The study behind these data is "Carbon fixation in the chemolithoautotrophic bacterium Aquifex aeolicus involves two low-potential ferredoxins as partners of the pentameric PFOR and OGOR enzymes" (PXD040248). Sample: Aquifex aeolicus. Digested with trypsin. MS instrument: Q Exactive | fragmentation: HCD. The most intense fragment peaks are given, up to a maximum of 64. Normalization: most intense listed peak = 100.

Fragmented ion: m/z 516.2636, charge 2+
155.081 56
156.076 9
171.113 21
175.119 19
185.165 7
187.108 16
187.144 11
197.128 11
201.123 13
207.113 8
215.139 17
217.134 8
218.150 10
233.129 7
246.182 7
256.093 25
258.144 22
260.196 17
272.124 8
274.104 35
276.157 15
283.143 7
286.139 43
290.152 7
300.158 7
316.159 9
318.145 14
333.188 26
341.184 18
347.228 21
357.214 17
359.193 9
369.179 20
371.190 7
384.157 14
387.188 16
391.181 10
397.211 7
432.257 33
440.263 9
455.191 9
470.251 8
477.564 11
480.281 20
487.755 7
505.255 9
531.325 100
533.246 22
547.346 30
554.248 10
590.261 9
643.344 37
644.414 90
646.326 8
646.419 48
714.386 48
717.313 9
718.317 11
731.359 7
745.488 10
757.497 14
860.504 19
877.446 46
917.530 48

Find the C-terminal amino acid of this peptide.
Lysine, symbol K.

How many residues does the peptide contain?
Its length is 9 residues.

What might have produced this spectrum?
GPYAYGYLK (99%)

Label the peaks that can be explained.
| m/z | ion |
|---|---|
| 260.196 | y2 +LK |
| 480.281 | y4 +GY |
| 643.344 | y5 +Y |
| 714.386 | y6 +A |
| 877.446 | y7 +Y |
| 487.755 | y8²⁺ +P |
| 155.081 | b2 +GP |
| 318.145 | b3 +Y |
| 290.152 | a3 |

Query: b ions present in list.
b2 and b3.

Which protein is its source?
Peptide chain release factor 2 (prfB, O67695), residues 183 to 191.

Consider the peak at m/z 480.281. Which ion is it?
The ion at m/z 480.281 is y4, corresponding to the last 4 residues (GYLK), charge 1+.